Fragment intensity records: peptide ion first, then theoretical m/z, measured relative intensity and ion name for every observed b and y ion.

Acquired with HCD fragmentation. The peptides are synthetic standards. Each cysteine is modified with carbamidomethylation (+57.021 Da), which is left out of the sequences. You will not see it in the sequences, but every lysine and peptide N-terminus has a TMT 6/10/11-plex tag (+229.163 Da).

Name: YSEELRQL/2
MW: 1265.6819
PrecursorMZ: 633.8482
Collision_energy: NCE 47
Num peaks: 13
132.102 15 y1
260.160 10 y2
393.234 59 b1
416.262 50 y3
480.266 51 b2
504.272 8 b6 2+
529.346 37 y4
609.308 98 b3
658.388 8 y5
738.351 100 b4
787.431 4 y6
851.435 16 b5
874.463 7 y7

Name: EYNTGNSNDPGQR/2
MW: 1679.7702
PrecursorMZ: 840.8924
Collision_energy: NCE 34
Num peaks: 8
175.119 3 y1
359.213 5 b1
457.252 100 y4
522.276 2 b2
636.319 3 b3
737.367 2 b4
908.431 1 b6
1224.533 26 b9

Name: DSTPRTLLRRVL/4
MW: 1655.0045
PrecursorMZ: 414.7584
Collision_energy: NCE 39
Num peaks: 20
132.102 7 y1
231.170 3 y2
272.190 2 y4 2+
328.732 3 y5 2+
345.197 100 b1
375.252 6 y9 3+
385.274 4 y6 2+
387.271 7 y3
393.719 13 b5 2+
423.921 8 b9 3+
432.229 64 b2
435.798 12 y7 2+
437.945 19 y11 3+
444.243 10 b6 2+
475.954 5 b10 3+
500.785 8 b7 2+
508.977 2 b11 3+
533.277 14 b3
557.327 4 b8 2+
635.377 4 b9 2+

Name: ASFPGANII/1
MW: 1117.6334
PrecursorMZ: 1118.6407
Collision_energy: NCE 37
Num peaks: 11
245.186 1 y2
301.207 41 b1
388.239 100 b2
535.308 65 b3
584.340 11 y6
632.361 4 b4
689.382 20 b5
731.409 2 y7
760.419 12 b6
874.462 25 b7
987.546 3 b8

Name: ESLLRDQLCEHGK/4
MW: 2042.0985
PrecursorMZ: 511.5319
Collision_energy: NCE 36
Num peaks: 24
285.682 31 y3 2+
350.203 2 y4 2+
359.213 4 b1
376.276 22 y1
414.761 4 b5 2+
430.218 4 y5 2+
433.297 100 y2
446.245 9 b2
472.274 13 b6 2+
486.760 4 y6 2+
536.303 24 b7 2+
537.610 11 b11 3+
550.790 2 y7 2+
556.617 4 b12 3+
559.329 13 b3
570.356 20 y3
592.845 26 b8 2+
608.303 6 y8 2+
672.413 4 b4
672.861 26 b9 2+
699.399 6 y4
737.382 54 b10 2+
834.422 2 b12 2+
859.429 2 y5

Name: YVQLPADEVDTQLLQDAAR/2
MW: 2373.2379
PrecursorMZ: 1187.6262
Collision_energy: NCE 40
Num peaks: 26
175.119 20 y1
246.156 3 y2
317.193 50 y3
393.234 74 b1
432.220 6 y4
492.302 58 b2
560.279 4 y5
620.361 100 b3
673.363 6 y6
733.445 33 b4
786.447 5 y7
901.534 3 b6
914.505 3 y8
1015.553 46 y9
1016.561 28 b7
1130.580 5 y10
1145.604 5 b8
1229.648 6 y11
1244.672 2 b9
1358.691 16 y12
1359.699 13 b10
1473.718 3 y13
1544.755 3 y14
1641.808 24 y15
1754.892 3 y16
1982.019 2 y18

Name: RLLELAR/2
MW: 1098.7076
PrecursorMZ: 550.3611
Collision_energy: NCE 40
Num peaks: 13
175.119 100 y1
246.156 6 y2
359.240 32 y3
371.245 32 b4 2+
386.271 19 b1
427.787 11 b5 2+
488.283 6 y4
499.355 4 b2
601.367 11 y5
612.439 4 b3
714.451 35 y6
741.482 36 b4
854.566 17 b5

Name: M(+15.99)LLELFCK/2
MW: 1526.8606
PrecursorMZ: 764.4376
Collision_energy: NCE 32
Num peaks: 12
376.276 50 y1
377.206 60 b1
490.290 35 b2
536.306 83 y2
603.374 34 b3
683.375 100 y3
796.459 100 y4
845.500 30 b5
925.501 92 y5
992.569 17 b6
1038.586 70 y6
1151.670 72 y7

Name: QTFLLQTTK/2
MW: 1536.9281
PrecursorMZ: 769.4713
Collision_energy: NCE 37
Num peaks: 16
358.229 93 b1
376.276 59 y1
459.276 64 b2
477.323 48 y2
578.371 76 y3
606.345 76 b3
706.430 62 y4
719.429 100 b4
819.514 56 y5
832.513 54 b5
932.598 32 y6
960.572 30 b6
1061.619 11 b7
1079.666 21 y7
1162.667 5 b8
1180.714 29 y8

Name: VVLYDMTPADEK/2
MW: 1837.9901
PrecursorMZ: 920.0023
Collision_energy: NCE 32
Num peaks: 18
329.239 53 b1
376.276 100 y1
428.307 45 b2
505.318 46 y2
541.391 38 b3
620.345 5 y3
691.382 6 y4
704.454 12 b4
788.435 54 y5
819.481 48 b5
889.483 26 y6
950.522 18 b6
1020.523 25 y7
1051.570 23 b7
1135.550 12 y8
1298.614 14 y9
1411.698 9 y10
1510.766 6 y11

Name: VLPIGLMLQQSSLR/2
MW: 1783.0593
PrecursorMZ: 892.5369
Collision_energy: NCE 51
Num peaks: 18
175.119 31 y1
288.203 6 y2
329.239 100 b1
375.235 6 y3
442.323 38 b2
462.267 4 y4
539.375 4 b3
590.326 3 y5
652.460 6 b4
709.481 21 b5
718.384 2 y6
822.565 8 b6
831.468 2 y7
953.606 2 b7
962.509 2 y8
1075.593 1 y9
1132.614 2 y10
1342.751 2 y12

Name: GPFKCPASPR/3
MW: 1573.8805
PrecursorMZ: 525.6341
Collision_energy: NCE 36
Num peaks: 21
175.119 42 y1
264.150 2 y5 2+
272.172 25 y2
287.192 32 b1
359.204 9 y3
384.244 3 b2
430.241 6 y4
444.789 58 b4 2+
522.795 9 y7 2+
524.804 99 b5 2+
527.294 37 y5
531.313 7 b3
573.331 8 b6 2+
596.329 6 y8 2+
608.849 76 b7 2+
644.855 48 y9 2+
652.365 100 b8 2+
687.324 19 y6
700.892 32 b9 2+
1044.582 2 y7
1048.601 2 b5